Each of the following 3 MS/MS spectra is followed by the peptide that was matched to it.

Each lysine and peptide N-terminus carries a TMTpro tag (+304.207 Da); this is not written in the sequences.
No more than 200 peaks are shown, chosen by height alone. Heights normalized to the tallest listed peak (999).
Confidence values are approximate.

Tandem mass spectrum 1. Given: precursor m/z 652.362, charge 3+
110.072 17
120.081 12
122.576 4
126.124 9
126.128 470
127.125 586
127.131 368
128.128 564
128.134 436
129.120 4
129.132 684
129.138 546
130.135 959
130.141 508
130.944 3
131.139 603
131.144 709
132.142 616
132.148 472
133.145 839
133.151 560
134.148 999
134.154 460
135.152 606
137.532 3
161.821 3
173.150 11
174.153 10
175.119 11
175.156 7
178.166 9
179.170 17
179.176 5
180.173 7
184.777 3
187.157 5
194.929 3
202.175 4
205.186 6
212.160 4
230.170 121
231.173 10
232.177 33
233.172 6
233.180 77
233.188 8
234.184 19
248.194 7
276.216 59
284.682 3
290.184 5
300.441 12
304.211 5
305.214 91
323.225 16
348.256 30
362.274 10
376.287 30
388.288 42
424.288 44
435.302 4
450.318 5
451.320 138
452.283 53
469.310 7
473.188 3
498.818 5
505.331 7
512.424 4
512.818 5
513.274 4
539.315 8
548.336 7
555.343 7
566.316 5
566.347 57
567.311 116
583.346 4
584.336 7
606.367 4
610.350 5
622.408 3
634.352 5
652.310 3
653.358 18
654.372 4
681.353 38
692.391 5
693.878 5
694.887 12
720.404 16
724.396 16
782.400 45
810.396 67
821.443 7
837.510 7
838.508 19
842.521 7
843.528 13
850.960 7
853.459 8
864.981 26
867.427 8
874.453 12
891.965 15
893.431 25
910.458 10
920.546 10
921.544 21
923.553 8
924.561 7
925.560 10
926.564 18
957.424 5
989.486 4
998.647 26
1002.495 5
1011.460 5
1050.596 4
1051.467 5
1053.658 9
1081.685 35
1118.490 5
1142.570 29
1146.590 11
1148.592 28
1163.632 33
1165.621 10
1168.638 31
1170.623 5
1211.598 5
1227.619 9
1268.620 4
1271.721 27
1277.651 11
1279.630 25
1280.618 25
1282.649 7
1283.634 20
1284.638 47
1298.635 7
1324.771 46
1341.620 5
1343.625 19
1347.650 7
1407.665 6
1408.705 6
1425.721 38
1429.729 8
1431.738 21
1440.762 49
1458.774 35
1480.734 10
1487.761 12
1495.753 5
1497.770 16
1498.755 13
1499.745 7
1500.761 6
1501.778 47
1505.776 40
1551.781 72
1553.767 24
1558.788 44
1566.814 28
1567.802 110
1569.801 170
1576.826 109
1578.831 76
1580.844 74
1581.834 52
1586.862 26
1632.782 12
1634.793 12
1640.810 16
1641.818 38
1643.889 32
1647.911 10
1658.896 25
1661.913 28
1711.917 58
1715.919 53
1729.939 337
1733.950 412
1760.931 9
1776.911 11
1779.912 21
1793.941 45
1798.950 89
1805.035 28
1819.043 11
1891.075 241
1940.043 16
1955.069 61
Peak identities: 451.320 y1 | 566.347 y2 | 998.647 y3 | 694.887 y6^2+ | 452.283 b1 | 567.311 b2 | 681.353 b3 | 810.396 b4 | 957.424 b5 | 548.336 y2-18 | 1081.685 y4-64 | 1324.771 y6-64 | 893.431 b5-64 | 1440.762 b7-64 | 424.288 a1 | 539.315 a2 | 782.400 a4 | 1955.069 precursor | 120.081 imm. F | 305.214 tag ion | 126.124 reporter ion | 126.128 reporter ion | 127.125 reporter ion | 127.131 reporter ion | 128.128 reporter ion | 128.134 reporter ion | 129.132 reporter ion | 129.138 reporter ion | 130.135 reporter ion | 130.141 reporter ion | 131.139 reporter ion | 131.144 reporter ion | 132.142 reporter ion | 132.148 reporter ion | 133.145 reporter ion | 133.151 reporter ion | 134.148 reporter ion | 134.154 reporter ion | 135.152 reporter ion
Match: FDNEM(ox)KDK
Est. probability: 90%
Close rivals: none in contention
Chemical formula: C67[13C]21H142N14[15N]6O26S
Intensity explained: 75%
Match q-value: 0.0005
Observed mass: 1954.064 Da

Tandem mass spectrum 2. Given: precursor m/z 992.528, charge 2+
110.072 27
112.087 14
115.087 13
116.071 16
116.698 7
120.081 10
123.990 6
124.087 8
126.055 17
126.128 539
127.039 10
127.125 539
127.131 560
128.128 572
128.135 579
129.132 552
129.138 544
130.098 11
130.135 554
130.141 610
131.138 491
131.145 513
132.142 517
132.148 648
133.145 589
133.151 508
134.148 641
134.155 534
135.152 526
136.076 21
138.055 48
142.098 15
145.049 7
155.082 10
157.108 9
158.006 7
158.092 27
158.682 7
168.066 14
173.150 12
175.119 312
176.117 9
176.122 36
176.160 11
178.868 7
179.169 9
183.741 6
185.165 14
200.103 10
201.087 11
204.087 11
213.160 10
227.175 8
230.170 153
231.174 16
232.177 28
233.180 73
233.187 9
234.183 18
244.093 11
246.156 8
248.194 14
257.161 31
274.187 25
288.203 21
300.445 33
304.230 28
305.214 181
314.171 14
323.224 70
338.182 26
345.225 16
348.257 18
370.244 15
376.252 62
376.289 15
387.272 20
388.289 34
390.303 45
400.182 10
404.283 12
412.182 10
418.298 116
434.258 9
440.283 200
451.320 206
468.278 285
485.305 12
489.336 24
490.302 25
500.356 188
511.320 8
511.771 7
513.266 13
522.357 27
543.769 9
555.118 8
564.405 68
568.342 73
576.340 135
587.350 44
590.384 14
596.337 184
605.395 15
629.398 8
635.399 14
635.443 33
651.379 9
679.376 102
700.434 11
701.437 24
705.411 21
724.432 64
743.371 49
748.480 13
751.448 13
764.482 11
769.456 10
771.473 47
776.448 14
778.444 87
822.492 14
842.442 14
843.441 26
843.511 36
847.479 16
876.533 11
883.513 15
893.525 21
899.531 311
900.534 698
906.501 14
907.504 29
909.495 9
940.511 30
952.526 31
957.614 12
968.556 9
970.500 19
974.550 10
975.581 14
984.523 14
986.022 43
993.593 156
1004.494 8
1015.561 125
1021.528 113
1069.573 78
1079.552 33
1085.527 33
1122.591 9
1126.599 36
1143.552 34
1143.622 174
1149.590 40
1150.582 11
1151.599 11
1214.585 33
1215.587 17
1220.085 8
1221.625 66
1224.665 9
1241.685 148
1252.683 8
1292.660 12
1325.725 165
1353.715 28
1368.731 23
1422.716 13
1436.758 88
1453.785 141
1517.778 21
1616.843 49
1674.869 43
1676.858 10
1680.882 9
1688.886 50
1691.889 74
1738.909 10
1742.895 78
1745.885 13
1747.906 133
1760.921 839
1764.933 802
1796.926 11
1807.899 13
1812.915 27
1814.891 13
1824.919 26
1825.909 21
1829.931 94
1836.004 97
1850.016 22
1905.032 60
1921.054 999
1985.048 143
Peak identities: 175.119 y1 | 274.187 y2 | 387.272 y3 | 500.356 y4 | 629.398 y5 | 700.434 y6 | 771.473 y7 | 899.531 y9 | 1241.685 y12 | 468.278 b1 | 596.337 b2 | 743.371 b3 | 842.442 b4 | 970.500 b5 | 1085.527 b6 | 157.108 y1-18 | 158.092 y1-17 | 257.161 y2-17 | 370.244 y3-17 | 1224.665 y12-17 | 679.376 b3-64 | 778.444 b4-64 | 906.501 b5-64 | 1021.528 b6-64 | 1149.590 b8-64 | 440.283 a1 | 568.342 a2 | 200.103 internal GAA | 244.093 internal DGA | 314.171 internal AEL | 400.182 internal VQDG | 112.087 imm. R-17 | 136.076 imm. Y | 305.214 tag ion | 126.128 reporter ion | 127.125 reporter ion | 127.131 reporter ion | 128.128 reporter ion | 128.135 reporter ion | 129.132 reporter ion | 129.138 reporter ion | 130.135 reporter ion | 130.141 reporter ion | 131.138 reporter ion | 131.145 reporter ion | 132.142 reporter ion | 132.148 reporter ion | 133.145 reporter ion | 133.151 reporter ion | 134.148 reporter ion | 134.155 reporter ion | 135.152 reporter ion | 176.122 y1 13C
Match: YQM(ox)VQDGAAAELLVR
Est. probability: 99%
Close rivals: none in contention
Chemical formula: C80[13C]7H143N21[15N]2O27S
Intensity explained: 61%
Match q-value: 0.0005
Observed mass: 1983.041 Da

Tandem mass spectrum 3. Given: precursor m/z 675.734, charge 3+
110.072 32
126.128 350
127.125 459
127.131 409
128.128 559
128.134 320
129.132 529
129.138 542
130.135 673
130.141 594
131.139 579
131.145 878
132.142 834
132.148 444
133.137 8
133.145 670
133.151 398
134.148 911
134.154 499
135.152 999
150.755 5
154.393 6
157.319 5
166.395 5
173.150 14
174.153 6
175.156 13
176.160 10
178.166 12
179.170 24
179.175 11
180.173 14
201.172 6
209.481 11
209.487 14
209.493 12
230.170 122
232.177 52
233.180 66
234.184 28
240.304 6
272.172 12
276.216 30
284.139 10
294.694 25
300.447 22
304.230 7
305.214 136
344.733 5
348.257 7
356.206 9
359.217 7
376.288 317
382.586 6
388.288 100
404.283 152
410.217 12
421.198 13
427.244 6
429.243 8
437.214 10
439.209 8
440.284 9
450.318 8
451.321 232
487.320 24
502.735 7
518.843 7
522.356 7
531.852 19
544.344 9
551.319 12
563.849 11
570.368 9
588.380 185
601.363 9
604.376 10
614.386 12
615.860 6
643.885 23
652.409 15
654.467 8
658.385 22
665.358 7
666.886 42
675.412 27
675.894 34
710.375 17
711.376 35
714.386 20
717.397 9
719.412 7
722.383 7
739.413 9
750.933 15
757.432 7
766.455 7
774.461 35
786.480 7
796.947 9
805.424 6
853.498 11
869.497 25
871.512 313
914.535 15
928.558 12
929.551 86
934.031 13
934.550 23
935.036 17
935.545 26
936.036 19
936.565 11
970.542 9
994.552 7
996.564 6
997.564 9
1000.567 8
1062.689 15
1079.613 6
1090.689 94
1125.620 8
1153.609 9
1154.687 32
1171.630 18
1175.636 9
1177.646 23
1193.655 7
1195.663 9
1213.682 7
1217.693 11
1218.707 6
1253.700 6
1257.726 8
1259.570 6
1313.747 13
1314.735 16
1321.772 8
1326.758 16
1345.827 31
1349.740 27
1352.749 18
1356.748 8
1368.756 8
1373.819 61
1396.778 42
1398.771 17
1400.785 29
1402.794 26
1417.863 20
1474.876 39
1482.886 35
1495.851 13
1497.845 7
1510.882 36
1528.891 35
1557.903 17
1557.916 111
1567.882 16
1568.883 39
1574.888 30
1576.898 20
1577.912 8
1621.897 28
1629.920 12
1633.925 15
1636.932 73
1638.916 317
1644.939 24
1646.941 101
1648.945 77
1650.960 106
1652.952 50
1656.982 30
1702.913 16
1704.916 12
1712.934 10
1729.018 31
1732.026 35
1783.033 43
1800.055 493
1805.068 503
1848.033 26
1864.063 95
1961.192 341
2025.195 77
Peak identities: 451.321 y1 | 588.380 y2 | 294.694 y2^2+ | 774.461 y3 | 871.512 y4 | 652.409 y5^2+ | 1417.863 y7 | 1474.876 y8 | 404.283 b1 | 551.319 b2 | 665.358 b4 | 722.383 b5 | 1154.687 b6 | 719.412 b8^2+ | 1574.888 b9 | 570.368 y2-18 | 757.432 y3-17 | 853.498 y4-18 | 1557.916 y9-64 | 487.320 b2-64 | 544.344 b3-64 | 601.363 b4-64 | 658.385 b5-64 | 1090.689 b6-64 | 1373.819 b8-64 | 1510.882 b9-64 | 376.288 a1 | 2025.195 precursor | 421.198 internal PWH | 604.376 internal GGGK | 110.072 imm. H | 305.214 tag ion | 126.128 reporter ion | 127.125 reporter ion | 127.131 reporter ion | 128.128 reporter ion | 128.134 reporter ion | 129.132 reporter ion | 129.138 reporter ion | 130.135 reporter ion | 130.141 reporter ion | 131.139 reporter ion | 131.145 reporter ion | 132.142 reporter ion | 132.148 reporter ion | 133.137 reporter ion | 133.145 reporter ion | 133.151 reporter ion | 134.148 reporter ion | 134.154 reporter ion | 135.152 reporter ion
Match: VM(ox)GGGKPWHK
Est. probability: 99%
Close rivals: none in contention
Chemical formula: C74[13C]21H152N18[15N]6O21S
Intensity explained: 74%
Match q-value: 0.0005
Observed mass: 2024.180 Da

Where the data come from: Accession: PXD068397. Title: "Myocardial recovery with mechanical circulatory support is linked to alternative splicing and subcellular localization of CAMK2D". Organism(s): Homo sapiens. Proteolysis was carried out with trypsin. Instrument used: Q Exactive HF-X. Fragment peaks have been charge-reduced to 1+ wherever their charge could be determined.